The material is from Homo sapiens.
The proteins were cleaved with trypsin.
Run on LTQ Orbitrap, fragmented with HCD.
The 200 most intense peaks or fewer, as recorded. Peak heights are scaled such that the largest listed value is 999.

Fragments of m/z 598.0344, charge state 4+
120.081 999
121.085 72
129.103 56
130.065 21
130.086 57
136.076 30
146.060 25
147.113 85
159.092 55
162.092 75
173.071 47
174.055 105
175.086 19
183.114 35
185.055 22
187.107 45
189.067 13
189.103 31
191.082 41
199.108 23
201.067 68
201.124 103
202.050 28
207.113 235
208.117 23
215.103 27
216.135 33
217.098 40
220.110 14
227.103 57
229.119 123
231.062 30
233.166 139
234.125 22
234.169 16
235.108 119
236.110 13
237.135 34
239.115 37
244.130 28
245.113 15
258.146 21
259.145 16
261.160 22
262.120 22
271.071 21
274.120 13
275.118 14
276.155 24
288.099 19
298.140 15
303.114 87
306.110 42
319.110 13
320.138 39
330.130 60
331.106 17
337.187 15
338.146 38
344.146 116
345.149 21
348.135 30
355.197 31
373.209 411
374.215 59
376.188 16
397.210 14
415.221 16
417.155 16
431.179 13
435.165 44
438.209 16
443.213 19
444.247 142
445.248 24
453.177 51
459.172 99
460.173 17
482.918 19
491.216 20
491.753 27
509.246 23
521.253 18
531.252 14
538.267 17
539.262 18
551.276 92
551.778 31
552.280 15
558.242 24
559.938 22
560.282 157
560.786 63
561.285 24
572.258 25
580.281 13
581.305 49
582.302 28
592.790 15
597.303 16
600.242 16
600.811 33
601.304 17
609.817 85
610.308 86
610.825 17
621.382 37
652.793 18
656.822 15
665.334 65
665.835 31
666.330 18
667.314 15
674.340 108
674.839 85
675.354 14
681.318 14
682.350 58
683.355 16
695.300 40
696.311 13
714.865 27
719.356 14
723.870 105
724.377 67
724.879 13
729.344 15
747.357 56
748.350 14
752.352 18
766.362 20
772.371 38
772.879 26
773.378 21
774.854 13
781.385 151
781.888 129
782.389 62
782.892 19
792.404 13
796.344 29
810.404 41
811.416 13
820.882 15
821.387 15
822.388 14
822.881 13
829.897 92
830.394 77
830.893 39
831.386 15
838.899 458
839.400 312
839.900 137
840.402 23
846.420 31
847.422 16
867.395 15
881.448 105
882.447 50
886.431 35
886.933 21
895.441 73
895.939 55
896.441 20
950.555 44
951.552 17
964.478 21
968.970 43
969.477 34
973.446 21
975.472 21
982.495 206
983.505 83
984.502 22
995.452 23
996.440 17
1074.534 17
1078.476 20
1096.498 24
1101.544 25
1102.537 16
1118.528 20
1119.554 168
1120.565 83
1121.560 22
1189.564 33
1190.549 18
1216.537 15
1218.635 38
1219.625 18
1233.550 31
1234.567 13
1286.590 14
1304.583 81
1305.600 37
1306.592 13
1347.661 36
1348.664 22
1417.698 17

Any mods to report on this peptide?
Yes, this peptide has dioxidation on W3.

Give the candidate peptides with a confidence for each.
FSW(diox)FIDDVEVHTAQTHAPEK (90%)

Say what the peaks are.
imm F	120.081
y15(2+)	838.899
y3	373.209
y15(2+) iso1	839.400
a2	207.113
y9	982.495
y10	1119.554
y10(2+)	560.282
y14(2+)	781.385
y4	444.247
internal FI-CO	233.166
y15(2+) iso2	839.900
y14(2+) iso1	781.888
internal ID	229.119
b2	235.108
internal IDD	344.146
y12(2+)	674.340
y8	881.448
y13(2+)	723.870
internal ID-CO	201.124
internal DDVE	459.172
y15-H2O(2+)	829.897
y10-H2O(2+)	551.276
y1	147.113
y12(2+) iso1	674.839
y11(2+)	609.817
y9 iso1	983.505
y10 iso1	1120.565
y15-H2O(2+) iso1	830.394
y16(2+)	895.441
imm F iso1	121.085
y13(2+) iso1	724.377
y6-NH3	665.334
y10(2+) iso1	560.786
y14(2+) iso2	782.389
internal DDV	330.130
y3 iso1	374.215
y6	682.350
internal PE	227.103
y1-NH3	130.086
y1-H2O	129.103
y16(2+) iso1	895.939
imm W	159.092
b3	453.177
y8 iso1	882.447
y5	581.305
y3(2+)	187.107
b3-H2O	435.165
y17(2+)	968.970
internal SW(diox)	306.110
y7	810.404
b2-H2O	217.098
y15-H2O(2+) iso2	830.893
y14-H2O(2+)	772.371
y11	1218.635
internal HT	239.115
y12	1347.661
y16-H2O(2+)	886.431
y17(2+) iso1	969.477
internal VH	237.135
y11-H2O(2+)	600.811
y10-H2O(2+) iso1	551.778
y3-H2O	355.197
internal DD	231.062
y9(2+)	491.753
y13-H2O(2+)	714.865
internal DV	215.103
y14-H2O(2+) iso1	772.879
y10-H2O	1101.544
y10(2+) iso2	561.285
y2	276.155
y4 iso1	445.248
a2 iso1	208.117
internal PE-CO	199.108
y15(2+) iso3	840.402
internal FI	261.160
y12 iso1	1348.664
y9 iso2	984.502
y10 iso2	1121.560
internal IDD iso1	345.149
b16(2+)	973.446
y9-H2O	964.478
y2-H2O	258.146
y14-H2O(2+) iso2	773.378
y16-H2O(2+) iso1	886.933
y16(2+) iso2	896.441
internal FIDD	491.216
y13(3+)	482.918
y14(2+) iso3	782.892
internal SW(diox)-H2O	288.099
internal IDDV	443.213
y14(3+)	521.253
y11-NH3(2+)	601.304
internal DDVE iso1	460.173
b4	600.242
internal FID	376.188
internal HTAQ	438.209
internal FI-CO iso1	234.169
y6 iso1	683.355
y10-H2O(2+) iso2	552.280
internal APE	298.140
b19(3+)	748.350
y13(2+) iso2	724.879
b2 iso1	236.110
y7-H2O	792.404